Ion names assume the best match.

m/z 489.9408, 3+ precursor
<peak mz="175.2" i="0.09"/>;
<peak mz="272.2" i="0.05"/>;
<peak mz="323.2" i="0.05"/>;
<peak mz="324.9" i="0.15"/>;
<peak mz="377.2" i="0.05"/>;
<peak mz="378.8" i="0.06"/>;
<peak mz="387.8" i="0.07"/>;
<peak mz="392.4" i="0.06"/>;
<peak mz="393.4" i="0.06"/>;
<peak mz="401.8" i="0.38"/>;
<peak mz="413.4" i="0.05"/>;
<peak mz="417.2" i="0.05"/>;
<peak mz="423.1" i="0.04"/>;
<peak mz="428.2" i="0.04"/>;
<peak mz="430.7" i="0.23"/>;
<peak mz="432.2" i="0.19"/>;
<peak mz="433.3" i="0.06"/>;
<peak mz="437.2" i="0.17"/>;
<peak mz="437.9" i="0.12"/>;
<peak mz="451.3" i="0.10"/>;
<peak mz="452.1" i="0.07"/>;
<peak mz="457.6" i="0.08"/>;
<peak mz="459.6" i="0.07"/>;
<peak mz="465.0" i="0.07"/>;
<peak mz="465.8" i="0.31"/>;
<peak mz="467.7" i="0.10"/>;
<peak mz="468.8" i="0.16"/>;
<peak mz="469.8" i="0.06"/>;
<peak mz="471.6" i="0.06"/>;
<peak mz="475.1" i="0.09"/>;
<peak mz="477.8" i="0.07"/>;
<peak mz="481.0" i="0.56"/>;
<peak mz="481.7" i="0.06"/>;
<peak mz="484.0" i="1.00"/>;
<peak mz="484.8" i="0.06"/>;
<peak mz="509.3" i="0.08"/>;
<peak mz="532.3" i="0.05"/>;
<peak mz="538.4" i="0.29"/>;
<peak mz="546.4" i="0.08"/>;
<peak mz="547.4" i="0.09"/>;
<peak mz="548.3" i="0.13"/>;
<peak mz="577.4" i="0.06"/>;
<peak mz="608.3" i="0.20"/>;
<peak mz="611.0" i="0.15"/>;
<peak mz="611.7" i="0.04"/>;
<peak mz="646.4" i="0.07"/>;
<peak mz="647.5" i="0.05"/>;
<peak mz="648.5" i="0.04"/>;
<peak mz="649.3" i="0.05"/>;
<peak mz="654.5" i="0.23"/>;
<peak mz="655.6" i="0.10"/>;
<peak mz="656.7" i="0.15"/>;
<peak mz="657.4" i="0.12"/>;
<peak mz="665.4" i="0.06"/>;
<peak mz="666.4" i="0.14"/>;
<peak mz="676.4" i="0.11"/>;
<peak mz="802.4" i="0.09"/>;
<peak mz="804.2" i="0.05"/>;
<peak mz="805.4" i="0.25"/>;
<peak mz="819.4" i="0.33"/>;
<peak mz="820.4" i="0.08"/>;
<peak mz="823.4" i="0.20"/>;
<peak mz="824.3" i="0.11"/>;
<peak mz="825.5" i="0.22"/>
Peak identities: {"401.8": "b5++", "430.7": "y5++", "451.3": "y1", "465.8": "b6++", "484.0": "precursor-H2O+++", "509.3": "b7++", "538.4": "y2", "608.3": "b3", "649.3": "y3-NH3", "665.4": "b4", "666.4": "y3", "802.4": "b5"}
Best hit: [TMTpro]-TSN[Deamidated]GHQSK[TMTpro]
Confidence: 0.95
Formula: C49[13C]14H104N14[15N]4O21; Calculated monoisotopic mass: 1466.7975 Da; Share of listed intensity explained: 34%; Backbone bonds with an ion: 5 of 7; Species: Homo sapiens; Observed mass: 1466.801 Da

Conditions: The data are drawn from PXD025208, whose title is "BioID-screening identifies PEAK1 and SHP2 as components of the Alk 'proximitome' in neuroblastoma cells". Derived from Homo sapiens. The sample: strain: neuroblastoma cell line expressing inducible ALK-BirA*; material: cells; extract: streptavidin pull-down of biotinylated proteins. Enzyme: trypsin. Tandem mass spectra were obtained on Orbitrap Fusion Lumos by means of CID fragmentation. MS2 resolution: low (0.5 m/z tolerance).